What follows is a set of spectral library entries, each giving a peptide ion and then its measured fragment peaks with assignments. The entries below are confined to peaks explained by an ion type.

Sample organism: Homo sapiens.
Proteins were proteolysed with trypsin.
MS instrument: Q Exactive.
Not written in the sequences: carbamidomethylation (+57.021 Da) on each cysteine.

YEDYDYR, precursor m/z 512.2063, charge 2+
102.055 13 imm E
136.076 100 imm Y
175.119 19 y1
265.118 34 a2
338.182 53 y2
616.268 10 y4
731.300 27 y5
860.341 15 y6
Conf.: almost certain

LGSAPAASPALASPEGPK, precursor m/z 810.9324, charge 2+
141.102 12 internal AP-CO
169.097 31 internal AP
171.113 12 b2
240.134 81 b3-H2O
256.131 9 internal SAP
258.145 13 b3
283.176 11 y3-H2O
301.187 37 y3
311.172 25 b4-H2O
327.165 36 internal SAPA
527.285 47 y5
614.317 25 y6
638.331 8 y14-NH3²⁺
646.844 32 y14²⁺
685.346 11 y7
966.525 100 y10
1053.557 44 y11
1124.580 9 y12
1195.619 11 y13
1292.682 51 y14
Conf.: almost certain

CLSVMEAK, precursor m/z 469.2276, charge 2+
104.053 16 imm M
129.102 47 y1-H2O
130.086 12 y1-NH3
133.043 20 a1
147.113 24 y1
159.113 7 internal SV-CO
187.108 7 internal SV
200.140 4 y2-H2O
201.124 6 y2-NH3
218.150 26 y2
246.127 100 a2
261.091 10 internal ME
274.121 10 b2
318.148 7 internal SVM
329.182 9 y3-H2O
332.125 6 internal MEA
347.191 7 y3
361.154 8 b3
447.189 7 internal SVME
460.224 6 b4
478.233 22 y4
577.302 6 y5
664.333 50 y6
777.413 7 y7
Conf.: almost certain

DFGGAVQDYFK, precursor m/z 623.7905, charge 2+
120.081 56 imm F
129.102 17 y1-H2O
130.087 5 y1-NH3
136.076 18 imm Y
147.113 19 y1
235.108 100 a2
244.091 4 internal QD
263.102 18 b2
294.181 4 y2
343.161 5 internal VQD
377.148 4 b4
457.242 11 y3
572.271 13 y4
683.304 5 y5-NH3
700.330 14 y5
799.393 11 y6
870.432 4 y7
927.445 10 y8
984.476 35 y9
Conf.: almost certain